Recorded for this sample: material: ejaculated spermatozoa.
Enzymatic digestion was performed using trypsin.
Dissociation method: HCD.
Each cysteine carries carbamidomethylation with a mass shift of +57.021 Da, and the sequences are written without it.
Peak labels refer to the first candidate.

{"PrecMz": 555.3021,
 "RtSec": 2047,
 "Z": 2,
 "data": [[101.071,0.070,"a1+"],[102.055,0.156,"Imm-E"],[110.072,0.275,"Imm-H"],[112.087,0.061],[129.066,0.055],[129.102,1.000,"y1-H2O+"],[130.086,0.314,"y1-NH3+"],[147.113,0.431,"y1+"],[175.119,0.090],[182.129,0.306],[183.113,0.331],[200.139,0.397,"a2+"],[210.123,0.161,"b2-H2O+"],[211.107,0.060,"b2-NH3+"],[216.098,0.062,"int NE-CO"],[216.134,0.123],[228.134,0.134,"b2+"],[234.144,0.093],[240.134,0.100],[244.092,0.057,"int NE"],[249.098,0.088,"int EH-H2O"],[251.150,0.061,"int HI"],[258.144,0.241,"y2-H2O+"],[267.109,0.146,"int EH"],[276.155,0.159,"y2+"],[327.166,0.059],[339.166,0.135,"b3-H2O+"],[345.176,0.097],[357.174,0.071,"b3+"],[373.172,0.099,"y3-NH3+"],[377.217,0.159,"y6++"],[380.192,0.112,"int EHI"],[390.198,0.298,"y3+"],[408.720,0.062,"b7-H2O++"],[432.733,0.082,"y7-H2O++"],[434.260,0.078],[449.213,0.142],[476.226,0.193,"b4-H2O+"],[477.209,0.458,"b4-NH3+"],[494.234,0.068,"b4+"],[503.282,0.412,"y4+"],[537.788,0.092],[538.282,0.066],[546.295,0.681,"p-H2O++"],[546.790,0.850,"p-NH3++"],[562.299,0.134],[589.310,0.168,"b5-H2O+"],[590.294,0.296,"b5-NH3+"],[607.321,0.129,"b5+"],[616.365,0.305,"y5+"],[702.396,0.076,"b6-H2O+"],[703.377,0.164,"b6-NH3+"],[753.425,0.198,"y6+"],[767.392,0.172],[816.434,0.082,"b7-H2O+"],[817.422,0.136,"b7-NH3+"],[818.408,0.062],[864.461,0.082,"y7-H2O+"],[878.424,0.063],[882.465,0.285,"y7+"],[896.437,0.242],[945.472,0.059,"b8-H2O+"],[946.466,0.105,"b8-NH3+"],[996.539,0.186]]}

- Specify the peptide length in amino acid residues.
  A total of 9 residues.

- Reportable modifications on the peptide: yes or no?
  None.

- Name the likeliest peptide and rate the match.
  QVEHILNEK [99%]

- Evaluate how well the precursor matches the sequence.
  +1.8 ppm, based on a calculated m/z of 555.3011.